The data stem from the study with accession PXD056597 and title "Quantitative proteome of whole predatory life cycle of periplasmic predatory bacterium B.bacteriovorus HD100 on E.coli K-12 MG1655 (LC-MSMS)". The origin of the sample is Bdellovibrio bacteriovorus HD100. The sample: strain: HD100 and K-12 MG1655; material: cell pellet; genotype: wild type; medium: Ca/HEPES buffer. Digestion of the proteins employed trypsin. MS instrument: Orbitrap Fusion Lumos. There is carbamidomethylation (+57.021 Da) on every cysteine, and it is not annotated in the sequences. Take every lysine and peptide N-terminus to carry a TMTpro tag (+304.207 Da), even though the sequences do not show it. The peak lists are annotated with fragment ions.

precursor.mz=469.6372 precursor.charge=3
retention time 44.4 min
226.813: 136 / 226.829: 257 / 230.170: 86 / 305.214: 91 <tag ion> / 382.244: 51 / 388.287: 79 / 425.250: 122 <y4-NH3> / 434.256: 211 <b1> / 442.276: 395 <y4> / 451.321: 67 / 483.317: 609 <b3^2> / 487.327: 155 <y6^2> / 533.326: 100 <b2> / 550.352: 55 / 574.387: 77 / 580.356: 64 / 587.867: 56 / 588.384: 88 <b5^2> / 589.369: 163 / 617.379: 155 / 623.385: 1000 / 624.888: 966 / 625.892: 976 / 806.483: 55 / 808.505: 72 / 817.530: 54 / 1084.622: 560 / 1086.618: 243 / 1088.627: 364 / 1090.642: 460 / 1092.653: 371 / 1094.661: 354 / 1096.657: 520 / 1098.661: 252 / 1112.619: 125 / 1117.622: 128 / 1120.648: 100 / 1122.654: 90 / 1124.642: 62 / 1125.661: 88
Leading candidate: EVKPLGR (highly likely, 90%)
Mods: only the fixed ones
Chemical formula: C51[13C]14H113N13[15N]4O16
Intensity explained: 18%
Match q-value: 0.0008